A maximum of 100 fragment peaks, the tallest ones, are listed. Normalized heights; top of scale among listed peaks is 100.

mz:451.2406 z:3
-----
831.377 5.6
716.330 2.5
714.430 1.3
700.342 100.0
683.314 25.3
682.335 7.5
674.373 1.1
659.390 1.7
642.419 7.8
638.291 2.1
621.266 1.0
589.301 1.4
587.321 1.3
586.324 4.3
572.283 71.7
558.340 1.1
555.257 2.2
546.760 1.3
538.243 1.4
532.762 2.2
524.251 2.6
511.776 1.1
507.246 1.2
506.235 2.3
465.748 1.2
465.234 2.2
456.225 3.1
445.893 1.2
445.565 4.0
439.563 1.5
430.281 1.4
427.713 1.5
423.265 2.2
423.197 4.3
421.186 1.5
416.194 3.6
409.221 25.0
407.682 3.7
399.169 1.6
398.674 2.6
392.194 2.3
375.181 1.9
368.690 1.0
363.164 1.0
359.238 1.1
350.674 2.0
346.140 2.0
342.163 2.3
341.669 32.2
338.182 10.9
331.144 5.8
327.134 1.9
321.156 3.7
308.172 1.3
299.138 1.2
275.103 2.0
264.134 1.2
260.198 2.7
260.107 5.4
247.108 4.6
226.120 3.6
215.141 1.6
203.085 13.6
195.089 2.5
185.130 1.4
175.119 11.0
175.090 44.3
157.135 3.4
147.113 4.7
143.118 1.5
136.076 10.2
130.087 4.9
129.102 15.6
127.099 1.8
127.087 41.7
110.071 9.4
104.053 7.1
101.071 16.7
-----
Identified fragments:
110.07  imm(H)
129.10  y1-H2O
130.09  y1-NH3
136.08  imm(Y)
147.11  y1
195.09  b2
260.20  y2
308.17  b3
375.18  b7-NH3++
423.20  b4
423.27  y3
445.57  parent-NH3+++
456.23  b8-H2O++
465.23  b8++
506.24  b5-H2O
524.25  b5
538.24  b9-NH3++
546.76  b9++
586.32  y4
621.27  b6-NH3
638.29  b6
714.43  y5
Proposed sequence: HGIDTNKYYLK (probable)
Modifications: none
Monoisotopic mass: 1350.6932 Da
Mass error: +5.0 ppm
Intensity explained: 14%
Bond coverage: 9 of 10
Observed mass: 1350.700 Da
Further peaks fit a co-eluting peptide: AMQYAYR [z=2] - y1 175.12, b2 203.09, b3 331.14, y2 338.18, y3 409.22, y4 572.28, y5 700.34

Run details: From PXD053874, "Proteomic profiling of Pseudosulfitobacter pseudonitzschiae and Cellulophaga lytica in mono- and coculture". Organisms in this study: Cellulophaga lytica and Pseudosulfitobacter pseudonitzschiae. The sample: material: cells from agar colonies; medium: RMAR agar (1.2% agar). Enzymatic digestion was performed using trypsin. The mass spectrometer used was Orbitrap Exploris 480, with HCD as the fragmentation method.